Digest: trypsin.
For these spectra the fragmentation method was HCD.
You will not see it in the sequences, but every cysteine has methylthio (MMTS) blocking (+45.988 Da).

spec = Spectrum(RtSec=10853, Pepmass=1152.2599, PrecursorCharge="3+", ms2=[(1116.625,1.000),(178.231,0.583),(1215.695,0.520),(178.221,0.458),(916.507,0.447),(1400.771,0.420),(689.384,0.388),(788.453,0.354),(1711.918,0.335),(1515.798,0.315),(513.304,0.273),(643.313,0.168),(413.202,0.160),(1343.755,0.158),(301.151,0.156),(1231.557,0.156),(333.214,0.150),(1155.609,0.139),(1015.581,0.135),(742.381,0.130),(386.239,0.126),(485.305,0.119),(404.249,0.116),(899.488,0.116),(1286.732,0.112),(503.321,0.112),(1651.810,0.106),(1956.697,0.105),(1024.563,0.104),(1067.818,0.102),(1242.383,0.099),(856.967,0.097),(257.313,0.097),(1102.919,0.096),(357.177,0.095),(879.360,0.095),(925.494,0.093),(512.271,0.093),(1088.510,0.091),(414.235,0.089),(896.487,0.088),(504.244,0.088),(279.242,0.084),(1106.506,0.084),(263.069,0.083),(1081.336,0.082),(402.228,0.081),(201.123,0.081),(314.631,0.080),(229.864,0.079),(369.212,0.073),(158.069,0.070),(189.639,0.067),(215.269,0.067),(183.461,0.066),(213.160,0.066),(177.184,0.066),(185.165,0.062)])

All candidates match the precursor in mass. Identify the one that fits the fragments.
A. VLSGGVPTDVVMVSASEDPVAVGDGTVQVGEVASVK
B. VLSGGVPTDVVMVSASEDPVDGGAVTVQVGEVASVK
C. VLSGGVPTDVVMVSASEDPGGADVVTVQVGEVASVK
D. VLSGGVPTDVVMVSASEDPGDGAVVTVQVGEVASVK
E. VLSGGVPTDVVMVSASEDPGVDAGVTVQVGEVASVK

VLSGGVPTDVVMVSASEDPVDGGAVTVQVGEVASVK, labeled B. Looking at matched b and y ions, we get 16 for A, 20 for B, 16 for C, 16 for D and 17 for E.

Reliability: high
Fragment matches: 1116.625 = y11, 1215.695 = y12, 916.507 = y9, 1400.771 = y15, 689.384 = y7, 788.453 = y8, 1711.918 = y18, 1515.798 = y16, 513.304 = b6, 643.313 = internal PTDVVM, 413.202 = internal VPTD, 1343.755 = y14, 301.151 = internal SGGV, 333.214 = y3, 1155.609 = b12, 1015.581 = y10, 386.239 = y4-H2O, 485.305 = y5-H2O, 404.249 = y4, 899.488 = y9-NH3, 1286.732 = y13, 503.321 = y5, 1024.563 = b11, 357.177 = internal GEVA, 925.494 = b10, 512.271 = internal PTDVV, 414.235 = b5, 201.123 = internal LS, 213.160 = b2, 185.165 = a2